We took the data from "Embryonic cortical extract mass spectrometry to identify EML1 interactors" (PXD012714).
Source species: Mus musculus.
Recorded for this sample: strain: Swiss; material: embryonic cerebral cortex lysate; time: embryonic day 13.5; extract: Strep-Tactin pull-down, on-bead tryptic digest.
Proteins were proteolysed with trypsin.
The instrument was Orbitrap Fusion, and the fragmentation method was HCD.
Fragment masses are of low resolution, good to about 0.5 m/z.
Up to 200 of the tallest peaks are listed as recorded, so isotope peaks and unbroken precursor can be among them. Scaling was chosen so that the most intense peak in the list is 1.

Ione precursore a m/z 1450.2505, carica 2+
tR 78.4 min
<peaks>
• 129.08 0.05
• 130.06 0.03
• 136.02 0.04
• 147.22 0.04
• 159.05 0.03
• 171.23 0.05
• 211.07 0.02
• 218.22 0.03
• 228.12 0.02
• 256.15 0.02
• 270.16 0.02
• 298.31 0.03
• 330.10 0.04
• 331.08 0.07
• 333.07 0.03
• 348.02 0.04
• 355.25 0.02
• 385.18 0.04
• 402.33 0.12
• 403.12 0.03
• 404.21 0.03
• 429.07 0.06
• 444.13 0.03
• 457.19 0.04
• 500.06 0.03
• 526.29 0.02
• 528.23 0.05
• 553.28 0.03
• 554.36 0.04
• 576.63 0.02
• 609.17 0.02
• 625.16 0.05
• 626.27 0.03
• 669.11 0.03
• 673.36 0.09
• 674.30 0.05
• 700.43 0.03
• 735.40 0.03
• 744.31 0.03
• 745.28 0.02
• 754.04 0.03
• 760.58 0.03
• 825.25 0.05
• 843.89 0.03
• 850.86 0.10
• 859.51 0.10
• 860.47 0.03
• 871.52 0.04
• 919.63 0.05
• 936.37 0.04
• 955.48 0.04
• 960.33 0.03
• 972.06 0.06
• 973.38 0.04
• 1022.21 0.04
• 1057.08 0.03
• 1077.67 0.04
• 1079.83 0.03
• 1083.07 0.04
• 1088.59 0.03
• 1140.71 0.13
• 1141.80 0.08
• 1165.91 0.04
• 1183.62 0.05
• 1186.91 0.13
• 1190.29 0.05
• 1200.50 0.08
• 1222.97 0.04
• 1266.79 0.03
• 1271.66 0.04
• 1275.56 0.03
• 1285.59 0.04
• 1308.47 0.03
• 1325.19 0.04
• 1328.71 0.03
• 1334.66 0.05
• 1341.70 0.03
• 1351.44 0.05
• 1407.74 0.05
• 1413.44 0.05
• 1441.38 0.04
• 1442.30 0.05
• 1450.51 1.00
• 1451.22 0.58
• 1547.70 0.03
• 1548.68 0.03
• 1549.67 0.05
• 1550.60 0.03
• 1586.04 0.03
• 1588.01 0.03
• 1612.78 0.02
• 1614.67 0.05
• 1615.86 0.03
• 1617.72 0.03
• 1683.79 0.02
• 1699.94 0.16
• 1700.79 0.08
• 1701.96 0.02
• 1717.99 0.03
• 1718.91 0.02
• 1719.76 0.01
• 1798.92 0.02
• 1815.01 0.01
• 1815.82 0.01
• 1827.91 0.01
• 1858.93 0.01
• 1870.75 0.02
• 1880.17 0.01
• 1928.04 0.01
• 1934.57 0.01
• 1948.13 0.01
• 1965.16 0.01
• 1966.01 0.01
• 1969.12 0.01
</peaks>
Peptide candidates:
  VVEEAPSIFLDPETRQAMGEQAVALAK	near certain, 99%
Theoretical neutral mass: 2898.4797 Da
Share of listed intensity explained: 24%
Backbone bonds with an ion: 15 of 26
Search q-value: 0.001
Protein: Propionyl-CoA carboxylase alpha chain, mitochondrial (Pcca, Q91ZA3)
Protein positions: 295-321
Order not fixed by the main ion series: S7-I8, P12-R15, A17-E20, Q21-V23
Matched peaks: 147.22 y1, 218.22 y2, 331.08 y3, 402.33 y4, 700.43 y7, 1088.59 y11, 1699.94 y16, 850.86 y16²⁺, 1815.01 y17, 1928.04 y18, 1186.91 y22²⁺, 1351.44 y25²⁺, 457.19 b4, 528.23 b5, 625.16 b6, 825.25 b8, 1200.50 b11, 1683.79 b15, 129.08 y1-H2O, 385.18 y4-NH3, 554.36 y6-H2O, 429.07 a4, 500.06 a5, 1441.38 p-H2O²⁺, 1700.79 y16 M+1, 1815.82 y17 M+1